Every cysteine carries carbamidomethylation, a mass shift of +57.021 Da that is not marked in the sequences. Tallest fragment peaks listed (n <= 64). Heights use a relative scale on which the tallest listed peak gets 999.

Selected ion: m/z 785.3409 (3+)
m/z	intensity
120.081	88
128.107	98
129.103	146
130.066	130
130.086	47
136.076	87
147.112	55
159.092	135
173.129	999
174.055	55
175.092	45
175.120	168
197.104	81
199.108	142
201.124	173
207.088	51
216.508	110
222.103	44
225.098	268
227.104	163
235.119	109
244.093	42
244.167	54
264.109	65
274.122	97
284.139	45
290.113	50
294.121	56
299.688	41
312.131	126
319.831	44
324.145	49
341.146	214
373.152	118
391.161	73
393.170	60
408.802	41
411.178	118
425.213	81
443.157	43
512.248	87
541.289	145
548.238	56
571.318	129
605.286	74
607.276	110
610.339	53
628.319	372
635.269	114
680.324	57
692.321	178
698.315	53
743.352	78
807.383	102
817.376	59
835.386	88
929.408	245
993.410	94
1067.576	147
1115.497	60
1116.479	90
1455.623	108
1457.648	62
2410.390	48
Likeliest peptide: TVSHSWHPENWGEDSPWM[Oxidation]R - high, 99%
Modified residues: oxidation on M18
Calculated monoisotopic mass: 2352.9971 Da
Bonds covered: 8 of 18
Stretches of unproven order: T1-V2, S3-H4, W6-H7, P8-W11, G12-D14, P16-M18
Ions assigned: y_1 175.120 | y_4 605.286 | y_5 692.321 | y_8 993.410 | b_2 201.124 | b_4 425.213 | b_5 512.248 | b_7 835.386 | y_4-CH4SO 541.289 | y_5-CH4SO 628.319 | y_6-CH4SO 743.352 | y_8-CH4SO 929.408 | y_9-CH4SO 1115.497 | y_12-CH4SO 1455.623 | b_6-H2O 680.324 | b_7-H2O 817.376 | a_2 173.129 | internal SHS-H2O 294.121 | internal SHS 312.131 | internal PEN 341.146 | internal WGE 373.152 | internal HSW-H2O 393.170 | internal HSW 411.178 | internal HSWH 548.238 | imm. W 159.092

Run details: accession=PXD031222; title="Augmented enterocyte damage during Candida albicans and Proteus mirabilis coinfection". The study's record names Candida albicans and Proteus mirabilis HI4320. Sample conditions: strain: HI4320; medium: KBM cell culture medium; treatment: none (unconditioned medium); time: 5 h. enzyme=trypsin. Spectra were acquired on Q Exactive HF.